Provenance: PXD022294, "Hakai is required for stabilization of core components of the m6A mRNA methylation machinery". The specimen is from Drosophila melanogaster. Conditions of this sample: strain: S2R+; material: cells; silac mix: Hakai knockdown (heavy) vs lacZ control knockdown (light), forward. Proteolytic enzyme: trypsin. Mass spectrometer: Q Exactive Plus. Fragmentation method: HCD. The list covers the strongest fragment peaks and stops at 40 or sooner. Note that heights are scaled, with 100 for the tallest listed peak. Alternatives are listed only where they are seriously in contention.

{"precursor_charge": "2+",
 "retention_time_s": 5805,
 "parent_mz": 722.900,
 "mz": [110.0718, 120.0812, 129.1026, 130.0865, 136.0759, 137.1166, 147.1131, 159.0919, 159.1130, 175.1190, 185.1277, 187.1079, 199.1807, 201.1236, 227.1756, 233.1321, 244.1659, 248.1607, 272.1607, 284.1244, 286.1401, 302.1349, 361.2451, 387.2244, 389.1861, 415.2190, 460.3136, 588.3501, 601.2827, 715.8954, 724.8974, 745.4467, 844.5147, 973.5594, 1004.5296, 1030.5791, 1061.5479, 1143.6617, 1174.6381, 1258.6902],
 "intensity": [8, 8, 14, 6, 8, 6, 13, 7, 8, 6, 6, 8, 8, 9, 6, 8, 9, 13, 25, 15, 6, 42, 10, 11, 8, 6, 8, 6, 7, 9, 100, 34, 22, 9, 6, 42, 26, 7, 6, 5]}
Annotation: 147.11 = y1 +K, 248.16 = y2 +T, 361.25 = y3 +I, 460.31 = y4 +V, 745.45 = y7 +GEV, 844.51 = y8 +V, 973.56 = y9 +Q(deam), 1030.58 = y10 +G, 1143.66 = y11 +L, 1258.69 = y12 +D, 187.11 = b2 +VS, 302.13 = b3 +D, 415.22 = b4 +L, 601.28 = b6 +GQ(deam), 129.10 = y1-H2O, 130.09 = y1-NH3, 284.12 = b3-H2O, 159.11 = a2, 387.22 = a4, 286.14 = internal DLG
Interpretation: VSDLGQ(deam)VGEVVITK [0.99]
Modified residues: deamidation on Q6
Explained intensity: 51%
Backbone bonds with an ion: 10 of 13
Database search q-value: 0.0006
Taxon: Drosophila melanogaster
Residues the ladder does not order: V1-S2, G8-V10